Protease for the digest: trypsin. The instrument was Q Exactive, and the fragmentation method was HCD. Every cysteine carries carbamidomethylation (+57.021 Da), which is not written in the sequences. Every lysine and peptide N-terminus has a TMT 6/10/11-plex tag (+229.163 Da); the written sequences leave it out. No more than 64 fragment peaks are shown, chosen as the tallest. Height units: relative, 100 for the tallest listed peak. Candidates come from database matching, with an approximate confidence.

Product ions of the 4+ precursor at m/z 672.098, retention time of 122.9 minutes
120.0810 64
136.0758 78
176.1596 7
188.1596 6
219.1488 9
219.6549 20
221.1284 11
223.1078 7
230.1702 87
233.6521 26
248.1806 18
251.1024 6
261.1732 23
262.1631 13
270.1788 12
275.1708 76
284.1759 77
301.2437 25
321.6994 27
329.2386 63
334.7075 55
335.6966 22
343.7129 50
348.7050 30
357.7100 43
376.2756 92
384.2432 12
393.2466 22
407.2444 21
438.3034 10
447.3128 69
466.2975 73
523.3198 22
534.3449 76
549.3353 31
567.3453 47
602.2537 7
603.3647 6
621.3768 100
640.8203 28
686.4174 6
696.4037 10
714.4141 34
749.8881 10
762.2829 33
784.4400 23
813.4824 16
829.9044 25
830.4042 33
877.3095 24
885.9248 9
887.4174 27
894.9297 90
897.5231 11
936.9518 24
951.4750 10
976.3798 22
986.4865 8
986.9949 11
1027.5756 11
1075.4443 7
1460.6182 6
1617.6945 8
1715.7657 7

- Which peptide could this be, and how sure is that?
  VHTFVVDCSNREDIYSSAK
Certainty: 99%

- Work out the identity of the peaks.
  [(120.0810, "imm F"), (136.0758, "imm Y"), (223.1078, "int YS-CO"), (230.1702, "cleaved tag"), (233.6521, "b2(2+)"), (251.1024, "int YS"), (275.1708, "b3-H2O(2+)"), (284.1759, "b3(2+)"), (301.2437, "a1"), (329.2386, "b1"), (348.7050, "b4-H2O(2+)"), (357.7100, "b4(2+)"), (376.2756, "y1"), (407.2444, "b5(2+)"), (438.3034, "a2"), (447.3128, "y2"), (466.2975, "b2"), (534.3449, "y3"), (549.3353, "b3-H2O"), (567.3453, "b3"), (603.3647, "y4-H2O"), (621.3768, "y4"), (686.4174, "a4"), (696.4037, "b4-H2O"), (714.4141, "b4"), (749.8881, "y11(2+)"), (784.4400, "y5"), (813.4824, "b5"), (829.9044, "y12(2+)"), (830.4042, "y12(2+) 13C"), (885.9248, "b13-H2O(2+)"), (887.4174, "y13(2+)"), (894.9297, "b13(2+)"), (897.5231, "y6"), (936.9518, "y14(2+)"), (951.4750, "b14(2+)"), (986.4865, "y15(2+)"), (986.9949, "y15(2+) 13C"), (1027.5756, "b7")]

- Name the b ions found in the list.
  b1, b2, b3, b4, b5, b7, b13 and b14.